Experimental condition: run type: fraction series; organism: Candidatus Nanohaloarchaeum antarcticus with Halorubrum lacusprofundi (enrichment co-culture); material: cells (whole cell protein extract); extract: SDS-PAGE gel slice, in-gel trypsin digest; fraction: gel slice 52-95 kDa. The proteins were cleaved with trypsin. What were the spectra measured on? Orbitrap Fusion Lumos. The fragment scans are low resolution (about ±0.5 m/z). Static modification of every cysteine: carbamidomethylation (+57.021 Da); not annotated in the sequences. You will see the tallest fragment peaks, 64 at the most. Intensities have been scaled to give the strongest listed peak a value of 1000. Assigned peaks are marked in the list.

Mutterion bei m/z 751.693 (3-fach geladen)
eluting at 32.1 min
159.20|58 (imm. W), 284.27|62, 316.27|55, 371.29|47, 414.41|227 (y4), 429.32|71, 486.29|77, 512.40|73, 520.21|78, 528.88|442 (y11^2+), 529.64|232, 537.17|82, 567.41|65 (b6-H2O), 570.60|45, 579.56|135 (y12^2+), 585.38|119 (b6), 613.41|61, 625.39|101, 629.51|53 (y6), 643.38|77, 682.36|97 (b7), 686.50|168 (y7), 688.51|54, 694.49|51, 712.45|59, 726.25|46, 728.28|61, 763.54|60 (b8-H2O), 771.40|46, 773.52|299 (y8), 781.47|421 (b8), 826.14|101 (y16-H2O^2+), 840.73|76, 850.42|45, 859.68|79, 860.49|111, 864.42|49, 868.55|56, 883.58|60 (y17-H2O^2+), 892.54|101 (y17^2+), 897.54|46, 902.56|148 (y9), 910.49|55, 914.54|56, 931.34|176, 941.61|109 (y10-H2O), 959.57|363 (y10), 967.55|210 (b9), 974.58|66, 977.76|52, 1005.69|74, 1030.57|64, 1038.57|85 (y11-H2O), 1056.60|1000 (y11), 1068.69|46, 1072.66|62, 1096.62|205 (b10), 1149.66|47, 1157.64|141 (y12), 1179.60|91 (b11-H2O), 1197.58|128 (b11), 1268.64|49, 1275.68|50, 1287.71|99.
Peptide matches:
  VGPDTDPVWETPGESGSQPGLK (confidence 0.99)
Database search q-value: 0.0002 | Neutral mass: 2252.057 Da | Order not fixed by the main ion series: V1-T5, S17-Q18, P19-K22